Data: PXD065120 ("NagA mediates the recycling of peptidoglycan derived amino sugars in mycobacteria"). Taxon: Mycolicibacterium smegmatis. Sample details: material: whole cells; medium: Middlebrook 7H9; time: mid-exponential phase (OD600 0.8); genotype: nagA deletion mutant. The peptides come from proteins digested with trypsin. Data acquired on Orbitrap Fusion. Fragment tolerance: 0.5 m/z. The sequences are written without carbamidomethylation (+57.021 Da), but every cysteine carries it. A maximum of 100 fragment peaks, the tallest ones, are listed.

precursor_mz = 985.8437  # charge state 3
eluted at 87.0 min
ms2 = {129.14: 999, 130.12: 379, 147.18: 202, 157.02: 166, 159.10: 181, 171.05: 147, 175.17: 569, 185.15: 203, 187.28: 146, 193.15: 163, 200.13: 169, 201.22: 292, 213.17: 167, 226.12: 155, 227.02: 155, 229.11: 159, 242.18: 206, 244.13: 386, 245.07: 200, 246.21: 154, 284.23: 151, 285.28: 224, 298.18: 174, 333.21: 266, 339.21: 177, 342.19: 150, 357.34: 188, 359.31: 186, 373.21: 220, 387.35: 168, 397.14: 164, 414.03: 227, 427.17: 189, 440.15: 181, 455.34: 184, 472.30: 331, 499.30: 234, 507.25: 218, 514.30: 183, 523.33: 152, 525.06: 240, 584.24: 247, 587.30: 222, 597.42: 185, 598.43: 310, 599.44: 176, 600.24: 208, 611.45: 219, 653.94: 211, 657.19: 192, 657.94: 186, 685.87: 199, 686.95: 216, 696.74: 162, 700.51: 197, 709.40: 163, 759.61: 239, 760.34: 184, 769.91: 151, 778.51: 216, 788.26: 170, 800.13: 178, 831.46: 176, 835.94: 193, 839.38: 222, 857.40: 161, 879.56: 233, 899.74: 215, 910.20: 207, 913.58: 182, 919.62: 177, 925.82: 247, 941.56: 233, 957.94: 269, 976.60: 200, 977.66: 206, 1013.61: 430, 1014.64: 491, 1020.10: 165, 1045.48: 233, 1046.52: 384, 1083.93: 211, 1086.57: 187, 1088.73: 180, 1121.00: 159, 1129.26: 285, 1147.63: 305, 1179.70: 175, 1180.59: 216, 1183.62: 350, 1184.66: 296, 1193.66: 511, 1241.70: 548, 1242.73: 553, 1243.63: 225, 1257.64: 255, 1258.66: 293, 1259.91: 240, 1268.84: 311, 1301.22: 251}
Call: IDKGLAEEADGVQLM(ox)KPMPTLDDLLAR
Posterior probability: 0.85
Other candidates: IDKGLAEEADGVQLMKPM(ox)PTLDDLLAR, 0.10
The fragments leave the site open.
Modified residues: oxidation on M15
Intensity explained: 19%
Cleavages seen: 11 of 26
Protein: Fructose-bisphosphate aldolase class 1 (MSMEG_3507, A0QY23)
Organism: Mycolicibacterium smegmatis
Interpreted peaks for the first candidate: y1 (175.17); b23(2+) (1242.73); y11 (1241.70); y9 (1013.61); y4 (472.30); b6 (598.43); y15(2+) (879.56); y5 (587.30); b12-H2O (1180.59); b3 (357.34); y3 (359.31); b3-H2O (339.21); y21(2+) (1179.70); b7-H2O (709.40); b2 (229.11); y2 (246.21)